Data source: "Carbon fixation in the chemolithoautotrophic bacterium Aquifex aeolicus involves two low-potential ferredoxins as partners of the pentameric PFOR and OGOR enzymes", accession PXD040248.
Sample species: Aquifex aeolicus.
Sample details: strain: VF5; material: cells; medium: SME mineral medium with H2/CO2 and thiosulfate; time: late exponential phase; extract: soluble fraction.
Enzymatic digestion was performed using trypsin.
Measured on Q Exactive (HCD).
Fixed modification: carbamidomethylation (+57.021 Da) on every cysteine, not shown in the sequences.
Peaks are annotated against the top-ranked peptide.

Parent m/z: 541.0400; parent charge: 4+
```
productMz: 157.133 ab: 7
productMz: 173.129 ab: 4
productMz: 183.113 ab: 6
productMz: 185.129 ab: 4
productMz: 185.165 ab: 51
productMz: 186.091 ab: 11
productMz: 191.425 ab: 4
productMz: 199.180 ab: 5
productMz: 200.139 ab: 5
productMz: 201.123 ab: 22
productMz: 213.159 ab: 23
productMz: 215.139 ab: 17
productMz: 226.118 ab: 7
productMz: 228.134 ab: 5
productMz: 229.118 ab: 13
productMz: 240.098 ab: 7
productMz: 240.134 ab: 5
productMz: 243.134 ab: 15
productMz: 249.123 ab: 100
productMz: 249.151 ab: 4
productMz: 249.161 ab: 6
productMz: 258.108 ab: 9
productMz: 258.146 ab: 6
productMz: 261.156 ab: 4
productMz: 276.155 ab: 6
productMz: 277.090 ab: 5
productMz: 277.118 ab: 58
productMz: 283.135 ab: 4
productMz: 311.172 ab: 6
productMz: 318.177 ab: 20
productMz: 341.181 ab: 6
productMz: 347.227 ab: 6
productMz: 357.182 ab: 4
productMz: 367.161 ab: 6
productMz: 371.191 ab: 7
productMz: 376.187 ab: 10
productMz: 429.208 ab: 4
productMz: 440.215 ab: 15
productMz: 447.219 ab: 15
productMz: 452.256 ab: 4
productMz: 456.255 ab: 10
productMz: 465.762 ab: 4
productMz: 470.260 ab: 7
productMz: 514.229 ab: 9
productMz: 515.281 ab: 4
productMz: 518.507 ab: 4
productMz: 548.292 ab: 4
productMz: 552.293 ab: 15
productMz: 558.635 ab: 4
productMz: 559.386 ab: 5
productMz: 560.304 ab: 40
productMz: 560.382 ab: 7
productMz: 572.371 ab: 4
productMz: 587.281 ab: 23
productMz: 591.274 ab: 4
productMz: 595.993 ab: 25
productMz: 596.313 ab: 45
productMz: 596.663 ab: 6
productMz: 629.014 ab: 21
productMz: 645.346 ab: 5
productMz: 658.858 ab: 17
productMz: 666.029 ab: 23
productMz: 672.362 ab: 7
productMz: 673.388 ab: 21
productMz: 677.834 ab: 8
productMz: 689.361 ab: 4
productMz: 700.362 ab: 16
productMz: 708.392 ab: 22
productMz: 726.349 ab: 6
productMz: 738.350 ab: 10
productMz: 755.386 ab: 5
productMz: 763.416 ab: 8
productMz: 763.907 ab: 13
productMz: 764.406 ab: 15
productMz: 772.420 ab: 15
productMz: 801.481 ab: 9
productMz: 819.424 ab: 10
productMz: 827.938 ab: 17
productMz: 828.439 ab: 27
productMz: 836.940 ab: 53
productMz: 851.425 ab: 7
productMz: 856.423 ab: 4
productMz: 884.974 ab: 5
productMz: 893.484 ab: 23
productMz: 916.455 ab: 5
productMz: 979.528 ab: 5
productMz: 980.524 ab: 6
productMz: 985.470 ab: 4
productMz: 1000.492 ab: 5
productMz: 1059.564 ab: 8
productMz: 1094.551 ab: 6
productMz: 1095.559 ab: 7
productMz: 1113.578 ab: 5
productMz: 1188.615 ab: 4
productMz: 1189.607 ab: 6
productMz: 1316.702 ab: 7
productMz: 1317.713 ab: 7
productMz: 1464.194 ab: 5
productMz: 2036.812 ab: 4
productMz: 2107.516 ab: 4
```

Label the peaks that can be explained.
261.156 y2 +NK; 318.177 y3 +G; 447.219 y4 +E; 560.304 y5 +L; 673.388 y6 +I; 801.481 y7 +K; 465.762 y8^2 +E; 1059.564 y9 +E; 1188.615 y10 +E; 1316.702 y11 +K; 658.858 y11^2; 708.392 y12^2 +V; 772.420 y13^2 +Q; 515.281 y13^3; 836.940 y14^2 +E; 893.484 y15^2 +I; 595.993 y15^3; 629.014 y16^3 +V; 277.118 b2 +FE; 376.187 b3 +V; 429.208 y4-H2O; 763.416 y13-H2O^2; 763.907 y13-NH3^2; 827.938 y14-H2O^2; 884.974 y15-NH3^2; 249.123 a2; 185.165 internal VI-CO; 200.139 internal QV-CO; 201.123 internal EV-CO; 213.159 internal VI; 215.139 internal IE-CO; 228.134 internal QV; 229.118 internal EV; 240.098 internal EQ-H2O; 240.134 internal KE-H2O; 243.134 internal IE; 258.108 internal EQ; 258.146 internal KE; 371.191 internal IEQ; 470.260 internal VIEQ; 764.406 y13-NH3^2+i; 828.439 y14-H2O^2+i; 1317.713 y11+i

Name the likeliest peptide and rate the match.
FEVIEQVKEEEKILEGNK
Assignment confidence: 99%

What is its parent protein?
Folate-binding protein YgfZ (aq_2004, O67807), residues 88 to 105.

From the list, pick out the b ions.
b2 and b3.

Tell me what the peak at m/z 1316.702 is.
The signal at m/z 1316.702 is annotated y11: the last 11 residues (KEEEKILEGNK), charge 1+.

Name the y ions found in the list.
y2, y3, y4, y5, y6, y7, y8, y9, y10, y11, y12, y13, y14, y15 and y16.